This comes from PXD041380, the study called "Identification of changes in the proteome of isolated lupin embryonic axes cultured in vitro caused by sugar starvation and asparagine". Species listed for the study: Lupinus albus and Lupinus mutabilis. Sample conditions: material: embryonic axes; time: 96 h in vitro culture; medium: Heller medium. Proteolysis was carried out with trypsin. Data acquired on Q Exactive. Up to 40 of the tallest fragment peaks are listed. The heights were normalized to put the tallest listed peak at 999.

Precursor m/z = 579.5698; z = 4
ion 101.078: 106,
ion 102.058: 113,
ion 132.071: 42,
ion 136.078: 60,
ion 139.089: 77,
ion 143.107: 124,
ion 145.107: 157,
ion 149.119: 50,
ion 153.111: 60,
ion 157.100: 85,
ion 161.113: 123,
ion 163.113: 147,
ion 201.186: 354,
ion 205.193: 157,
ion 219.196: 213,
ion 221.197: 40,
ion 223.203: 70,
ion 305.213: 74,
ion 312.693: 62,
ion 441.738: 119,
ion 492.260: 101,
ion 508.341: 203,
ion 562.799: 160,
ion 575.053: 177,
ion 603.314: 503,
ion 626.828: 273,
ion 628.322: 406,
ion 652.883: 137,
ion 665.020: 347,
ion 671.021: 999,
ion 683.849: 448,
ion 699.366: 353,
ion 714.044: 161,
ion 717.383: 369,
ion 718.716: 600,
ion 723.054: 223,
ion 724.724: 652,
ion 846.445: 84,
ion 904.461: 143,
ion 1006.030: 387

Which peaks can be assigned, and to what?
imm. Y 136.08; cleaved tag 305.21; b2^2 312.69; b4^2 441.74; y2 508.34; b6^2 562.80; b12^3 603.31; b7^2 626.83; y9^2 652.88; b8^2 683.85; y12^2 846.45; b12^2 904.46

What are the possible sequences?
1. [+304.2054]-YREEELQNLRGDGK[+304.2054] (99%)

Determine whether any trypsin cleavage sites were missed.
Number missed: 2, directly after R2 and R10.

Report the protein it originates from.
Lipoxygenase (Lalb_Chr22g0351931, A0A6A4NE44, Lupinus albus), residues 182 to 195 (shared; other genes: 2).

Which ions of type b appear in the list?
b2, b4, b6, b7, b8 and b12.